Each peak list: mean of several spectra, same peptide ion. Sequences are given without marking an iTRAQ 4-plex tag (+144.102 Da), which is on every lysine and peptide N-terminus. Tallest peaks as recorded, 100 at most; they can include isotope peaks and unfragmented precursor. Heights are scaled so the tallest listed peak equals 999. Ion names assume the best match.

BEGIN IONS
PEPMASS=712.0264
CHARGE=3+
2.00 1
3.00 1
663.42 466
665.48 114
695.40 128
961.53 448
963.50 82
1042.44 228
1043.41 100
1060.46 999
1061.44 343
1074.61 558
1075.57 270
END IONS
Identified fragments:
963.50  y9
1060.46  y10
663.42  b6
961.53  b10
1074.61  b11
665.48  b14²⁺
1042.44  y10-H2O
1043.41  y10-H2O+i
1061.44  y10+i
1075.57  b11+i
Peptide matches:
  VGPPPAPSGGLPGTDNSDQAR - 0.60

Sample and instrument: The sample originates from Arabidopsis thaliana. Fragmentation technique: CID. Fragments were measured at unit resolution, so match them within 0.5 m/z.